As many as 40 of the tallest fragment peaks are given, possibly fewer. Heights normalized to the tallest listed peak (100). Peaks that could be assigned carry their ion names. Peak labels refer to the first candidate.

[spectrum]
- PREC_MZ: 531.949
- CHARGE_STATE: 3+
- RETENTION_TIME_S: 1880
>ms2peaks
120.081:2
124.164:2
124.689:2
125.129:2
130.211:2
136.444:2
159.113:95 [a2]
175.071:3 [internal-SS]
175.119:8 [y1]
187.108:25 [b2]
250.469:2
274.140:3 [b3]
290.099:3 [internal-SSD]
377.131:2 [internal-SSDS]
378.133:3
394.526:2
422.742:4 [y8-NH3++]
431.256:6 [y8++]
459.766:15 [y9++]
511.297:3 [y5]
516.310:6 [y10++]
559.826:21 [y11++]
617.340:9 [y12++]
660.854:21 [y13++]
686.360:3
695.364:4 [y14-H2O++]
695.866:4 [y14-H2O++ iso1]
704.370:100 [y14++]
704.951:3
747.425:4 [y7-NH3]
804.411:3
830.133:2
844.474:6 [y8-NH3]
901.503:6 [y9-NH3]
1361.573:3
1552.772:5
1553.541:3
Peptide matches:
1. SVSSDSLGPPRPAPAR [firm]
PTMs: none; Share of listed intensity explained: 89%; Bonds covered: 9 of 15; Protein: Calmodulin-regulated spectrin-associated protein 3 (CAMSAP3, Q9P1Y5); Protein's organism: Homo sapiens; Observed mass: 1592.825 Da; Order not fixed by the main ion series: S1-V2, P9-R11, P12-A15

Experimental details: The biological source of the sample is Homo sapiens. The sample: strain: HEK293T; material: cells; extract: in-gel tryptic digest of gel slices. Cleavage enzyme: trypsin. Peptides were fragmented with HCD and the spectra were recorded on Orbitrap Fusion.